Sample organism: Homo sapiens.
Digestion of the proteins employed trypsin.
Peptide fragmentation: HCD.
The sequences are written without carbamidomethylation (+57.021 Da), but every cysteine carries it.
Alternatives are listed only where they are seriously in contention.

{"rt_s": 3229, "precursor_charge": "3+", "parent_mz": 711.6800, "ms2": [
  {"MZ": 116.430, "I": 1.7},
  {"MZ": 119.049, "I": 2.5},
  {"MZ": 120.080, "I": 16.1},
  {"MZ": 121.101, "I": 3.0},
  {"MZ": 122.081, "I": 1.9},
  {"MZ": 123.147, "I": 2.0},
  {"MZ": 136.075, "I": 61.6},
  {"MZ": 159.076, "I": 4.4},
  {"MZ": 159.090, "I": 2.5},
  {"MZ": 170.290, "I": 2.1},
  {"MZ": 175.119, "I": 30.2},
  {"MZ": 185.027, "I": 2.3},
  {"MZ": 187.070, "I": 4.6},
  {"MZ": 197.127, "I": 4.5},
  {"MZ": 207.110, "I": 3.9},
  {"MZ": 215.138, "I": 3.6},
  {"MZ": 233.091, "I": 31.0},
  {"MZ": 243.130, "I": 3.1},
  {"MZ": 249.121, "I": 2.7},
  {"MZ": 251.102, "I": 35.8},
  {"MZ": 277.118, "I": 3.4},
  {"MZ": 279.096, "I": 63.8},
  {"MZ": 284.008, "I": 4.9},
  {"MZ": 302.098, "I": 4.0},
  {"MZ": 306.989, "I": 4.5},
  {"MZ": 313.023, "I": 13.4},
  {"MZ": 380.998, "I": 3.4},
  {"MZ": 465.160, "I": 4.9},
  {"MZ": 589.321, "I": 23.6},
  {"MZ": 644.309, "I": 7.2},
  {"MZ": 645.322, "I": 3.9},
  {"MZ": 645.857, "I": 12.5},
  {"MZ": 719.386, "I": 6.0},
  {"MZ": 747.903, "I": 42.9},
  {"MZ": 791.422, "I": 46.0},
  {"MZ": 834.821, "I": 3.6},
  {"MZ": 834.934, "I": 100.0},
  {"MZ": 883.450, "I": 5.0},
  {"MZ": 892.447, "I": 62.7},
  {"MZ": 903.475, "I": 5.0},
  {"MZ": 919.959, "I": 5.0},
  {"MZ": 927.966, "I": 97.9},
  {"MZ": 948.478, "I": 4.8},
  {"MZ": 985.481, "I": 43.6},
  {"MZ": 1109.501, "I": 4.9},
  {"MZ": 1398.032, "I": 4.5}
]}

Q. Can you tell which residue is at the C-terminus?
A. R, arginine.

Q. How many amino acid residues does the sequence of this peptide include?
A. Length: 19 residues.

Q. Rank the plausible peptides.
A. YDADSSGFISAAELRN(deam)FLR (secure)

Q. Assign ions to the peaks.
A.
175.12	y(1)+
589.32	y(10)++
645.86	y(11)++
719.39	y(12)++
747.90	y(13)++
791.42	y(14)++
834.93	y(15)++
892.45	y(16)++
927.97	y(17)++
985.48	y(18)++
279.10	b(2)+
465.16	b(4)+
883.45	y(16)-H2O++
251.10	a(2)+
159.08	SA internal
187.07	DA internal
302.10	DAD internal
120.08	imm F
136.08	imm Y

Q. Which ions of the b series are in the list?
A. b2 and b4.

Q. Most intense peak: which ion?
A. m/z 834.934 corresponds to y(15)++, i.e. the last 15 residues (SSGFISAAELRNFLR), charge 2+.

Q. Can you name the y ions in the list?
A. y1, y10, y11, y12, y13, y14, y15, y16, y17 and y18.